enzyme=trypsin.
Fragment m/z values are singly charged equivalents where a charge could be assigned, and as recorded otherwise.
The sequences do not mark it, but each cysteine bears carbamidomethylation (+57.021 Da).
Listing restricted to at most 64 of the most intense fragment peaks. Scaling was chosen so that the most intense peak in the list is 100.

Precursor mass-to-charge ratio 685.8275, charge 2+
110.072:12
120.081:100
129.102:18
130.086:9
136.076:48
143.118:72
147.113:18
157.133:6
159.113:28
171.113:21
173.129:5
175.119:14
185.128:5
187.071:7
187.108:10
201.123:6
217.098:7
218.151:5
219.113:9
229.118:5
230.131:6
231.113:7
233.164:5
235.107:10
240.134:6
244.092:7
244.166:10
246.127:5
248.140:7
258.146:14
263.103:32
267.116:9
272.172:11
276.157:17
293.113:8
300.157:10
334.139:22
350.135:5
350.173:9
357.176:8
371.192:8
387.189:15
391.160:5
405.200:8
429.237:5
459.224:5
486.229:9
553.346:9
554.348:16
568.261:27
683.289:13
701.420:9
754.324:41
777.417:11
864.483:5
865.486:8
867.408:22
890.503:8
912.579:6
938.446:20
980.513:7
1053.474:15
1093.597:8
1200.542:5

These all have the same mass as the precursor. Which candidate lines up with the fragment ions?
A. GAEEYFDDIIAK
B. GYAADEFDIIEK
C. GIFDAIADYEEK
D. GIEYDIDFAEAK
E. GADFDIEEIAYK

It is C, GIFDAIADYEEK. How many b and y ions match? 2 for A, 2 for B, 11 for C, 5 for D and 3 for E.

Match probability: 99%
Peaks accounted for: 120.081 (imm(F)) | 143.118 (a2) | 136.076 (imm(Y)) | 754.324 (y6) | 263.103 (int. FD) | 568.261 (y4) | 867.408 (y7) | 334.139 (int. FDA) | 171.113 (b2) | 938.446 (y8) | 129.102 (y1-H2O) | 147.113 (y1) | 276.157 (y2) | 1053.474 (y9) | 387.189 (y3-H2O) | 258.146 (y2-H2O) | 683.289 (y5) | 300.157 (int. DAI) | 235.107 (int. FD-CO) | 130.086 (y1-NH3) | 405.200 (y3) | 293.113 (int. YE) | 371.192 (int. DAIA) | 187.071 (int. DA) | 157.133 (int. AI-CO) | 185.128 (int. AI) | 1200.542 (y10) | 350.135 (int. ADY)